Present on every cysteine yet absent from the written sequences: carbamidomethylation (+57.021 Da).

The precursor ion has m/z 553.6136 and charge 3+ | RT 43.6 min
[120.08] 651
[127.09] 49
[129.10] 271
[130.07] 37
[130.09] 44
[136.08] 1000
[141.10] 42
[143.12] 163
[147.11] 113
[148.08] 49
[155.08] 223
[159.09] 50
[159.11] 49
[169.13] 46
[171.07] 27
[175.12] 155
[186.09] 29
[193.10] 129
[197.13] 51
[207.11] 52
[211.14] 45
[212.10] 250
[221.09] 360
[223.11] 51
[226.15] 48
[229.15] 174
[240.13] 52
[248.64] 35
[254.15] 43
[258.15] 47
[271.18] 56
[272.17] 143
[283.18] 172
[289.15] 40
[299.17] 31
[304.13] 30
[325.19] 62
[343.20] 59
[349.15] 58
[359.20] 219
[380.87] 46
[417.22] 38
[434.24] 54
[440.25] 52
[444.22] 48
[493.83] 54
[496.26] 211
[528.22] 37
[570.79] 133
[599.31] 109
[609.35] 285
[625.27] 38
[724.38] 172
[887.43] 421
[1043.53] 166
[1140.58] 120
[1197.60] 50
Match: YGAGIGPGVYDIHSPR
Confidence: confident
Calculated mass: 1657.8213 Da; Order not fixed by the main ion series: Y1-G2, A3-G4, G8-V9
Fragment annotation: 175.12: y1; 272.17: y2; 359.20: y3; 496.26: y4; 248.64: y4 2+; 609.35: y5; 724.38: y6; 887.43: y7; 444.22: y7 2+; 1043.53: y9; 1140.58: y10; 570.79: y10 2+; 1197.60: y11; 599.31: y11 2+; 221.09: b2; 349.15: b4; 193.10: a2; 127.09: int GP-CO; 155.08: int GP; 186.09: int GAG; 212.10: int GPG; 254.15: int PGV; 299.17: int GAGI; 325.19: int GIGP; 417.22: int PGVY; 136.08: imm(Y)

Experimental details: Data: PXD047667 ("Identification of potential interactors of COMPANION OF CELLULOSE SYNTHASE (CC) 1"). Biological source: Arabidopsis thaliana. The sample: material: seedlings; time: 10 days growth; medium: liquid half-strength Murashige and Skoog with 1% sucrose; extract: microsomal fraction, anti-GFP immunoprecipitation. The peptides come from proteins digested with trypsin. Instrument = Q Exactive HF; fragmentation = HCD.